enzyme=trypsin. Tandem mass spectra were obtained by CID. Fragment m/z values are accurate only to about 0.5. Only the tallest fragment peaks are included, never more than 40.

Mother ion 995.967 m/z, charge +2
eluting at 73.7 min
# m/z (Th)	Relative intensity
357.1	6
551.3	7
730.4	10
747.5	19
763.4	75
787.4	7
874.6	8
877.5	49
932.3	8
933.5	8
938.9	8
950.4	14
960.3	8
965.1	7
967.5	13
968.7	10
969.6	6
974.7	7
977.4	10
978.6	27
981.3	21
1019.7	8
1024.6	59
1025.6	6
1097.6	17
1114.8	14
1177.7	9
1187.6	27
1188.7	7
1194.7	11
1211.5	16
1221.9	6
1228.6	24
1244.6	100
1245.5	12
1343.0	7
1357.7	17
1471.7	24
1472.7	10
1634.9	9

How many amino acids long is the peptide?
16 amino acid residues.

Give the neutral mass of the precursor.
Applying (m/z − 1.00728) × 2 yields 1989.919 Da.

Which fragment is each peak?
y4+ at 551.3, y6+ +PD at 763.4, y7+ +N at 877.5, y8+ +F at 1024.6, y9+ +Y at 1187.6, y10+ +G at 1244.6, y11+ +L at 1357.7, y12+ +N at 1471.7, y13+ +Y at 1634.9, y14++ +L at 874.6, y15++ +E at 938.9, b3+ +NEL at 357.1, b6+ +YNL at 747.5, b8+ +GY at 967.5, b10+ +FN at 1228.6, b6-NH3+ at 730.4, b7-NH3+ at 787.4, b8-NH3+ at 950.4, b9-NH3+ at 1097.6, y8+ 13C at 1025.6, y9+ 13C at 1188.7, y10+ 13C at 1245.5, y12+ 13C at 1472.7

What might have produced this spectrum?
NELYNLGYFNPDFTQR, almost certain, 99%

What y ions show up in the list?
y4, y6, y7, y8, y9, y10, y11, y12, y13, y14 and y15.

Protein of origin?
Putative aldouronate transport system substrate-binding protein (SAMN02745229_03075, A0A1M6B2Y1, Butyrivibrio fibrisolvens), residues 299 to 314.